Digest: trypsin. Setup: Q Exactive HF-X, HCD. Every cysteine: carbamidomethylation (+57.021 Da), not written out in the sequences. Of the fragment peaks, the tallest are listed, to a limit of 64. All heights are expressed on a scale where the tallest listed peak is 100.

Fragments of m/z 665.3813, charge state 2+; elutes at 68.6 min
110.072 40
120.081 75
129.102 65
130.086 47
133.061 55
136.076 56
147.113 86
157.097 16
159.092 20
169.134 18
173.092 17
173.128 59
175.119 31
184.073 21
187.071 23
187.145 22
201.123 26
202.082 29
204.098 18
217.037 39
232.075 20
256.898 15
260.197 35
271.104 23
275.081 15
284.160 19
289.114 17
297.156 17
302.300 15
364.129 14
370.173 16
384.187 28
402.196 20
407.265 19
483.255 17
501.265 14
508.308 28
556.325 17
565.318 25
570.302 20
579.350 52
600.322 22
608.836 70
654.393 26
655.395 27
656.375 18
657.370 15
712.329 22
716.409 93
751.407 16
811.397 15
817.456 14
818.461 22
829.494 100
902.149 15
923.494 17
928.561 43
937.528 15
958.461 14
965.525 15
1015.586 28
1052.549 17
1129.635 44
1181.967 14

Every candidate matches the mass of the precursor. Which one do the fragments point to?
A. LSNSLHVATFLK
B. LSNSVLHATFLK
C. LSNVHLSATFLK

B; LSNSVLHATFLK.

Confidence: very high
Fragment matches: imm H at 110.072; imm F at 120.081; y1-H2O at 129.102; y1-NH3 at 130.086; y1 at 147.113; internal AT at 173.092; a2 at 173.128; internal SN-H2O at 184.073; b2 at 201.123; internal SN at 202.082; y2 at 260.197; internal SNS-H2O at 271.104; internal SNS at 289.114; b3-H2O at 297.156; b4-H2O at 384.187; b4 at 402.196; y3 at 407.265; b5-H2O at 483.255; b5 at 501.265; y4 at 508.308; y10 2+ at 565.318; y5 at 579.350; y11-NH3 2+ at 600.322; y11 2+ at 608.836; precursor-H2O 2+ at 656.375; y6 at 716.409; b7 at 751.407; y7 at 829.494; b9 at 923.494; y8 at 928.561; y9 at 1015.586; b10-H2O at 1052.549; y10 at 1129.635